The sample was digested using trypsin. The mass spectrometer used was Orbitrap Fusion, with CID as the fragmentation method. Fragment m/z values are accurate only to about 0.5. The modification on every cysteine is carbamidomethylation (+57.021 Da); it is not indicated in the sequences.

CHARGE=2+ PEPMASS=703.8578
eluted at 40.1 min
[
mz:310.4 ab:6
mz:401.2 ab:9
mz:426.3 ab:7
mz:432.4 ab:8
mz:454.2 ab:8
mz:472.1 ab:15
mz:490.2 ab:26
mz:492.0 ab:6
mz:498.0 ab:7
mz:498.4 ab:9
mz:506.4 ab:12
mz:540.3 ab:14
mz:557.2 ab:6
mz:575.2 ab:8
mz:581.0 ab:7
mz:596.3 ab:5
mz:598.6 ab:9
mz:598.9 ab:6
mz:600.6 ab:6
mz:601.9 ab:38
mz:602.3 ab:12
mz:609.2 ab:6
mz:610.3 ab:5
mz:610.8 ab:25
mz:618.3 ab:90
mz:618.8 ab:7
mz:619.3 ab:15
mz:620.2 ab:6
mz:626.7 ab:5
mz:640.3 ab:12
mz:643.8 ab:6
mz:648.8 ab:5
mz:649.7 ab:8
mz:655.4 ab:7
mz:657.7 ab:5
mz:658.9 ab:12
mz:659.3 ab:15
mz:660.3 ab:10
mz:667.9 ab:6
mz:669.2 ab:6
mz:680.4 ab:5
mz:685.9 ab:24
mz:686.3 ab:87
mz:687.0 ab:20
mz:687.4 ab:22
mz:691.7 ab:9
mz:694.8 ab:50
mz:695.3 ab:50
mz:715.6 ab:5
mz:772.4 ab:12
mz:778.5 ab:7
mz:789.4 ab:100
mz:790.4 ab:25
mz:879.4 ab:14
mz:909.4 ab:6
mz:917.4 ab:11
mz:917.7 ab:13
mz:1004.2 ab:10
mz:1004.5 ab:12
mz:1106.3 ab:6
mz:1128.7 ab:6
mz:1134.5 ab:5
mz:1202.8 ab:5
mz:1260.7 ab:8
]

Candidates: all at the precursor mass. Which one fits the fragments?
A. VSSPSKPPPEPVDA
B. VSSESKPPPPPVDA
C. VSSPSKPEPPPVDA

VSSESKPPPPPVDA, candidate B. Looking at matched b and y ions, we get 5 for A, 13 for B and 7 for C.

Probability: 99%
Ions assigned: y8 = 789.4, b6 = 618.3, p-H2O 2+ = 694.8, b12 2+ or y12-H2O 2+ = 601.9, b5 = 490.2, y8 isotope = 790.4, y12 2+ = 610.8, b5-H2O = 472.1, y10 = 1004.5, y9 = 917.4, y5 = 498.4, y4 = 401.2, b9 = 909.4, b12 = 1202.8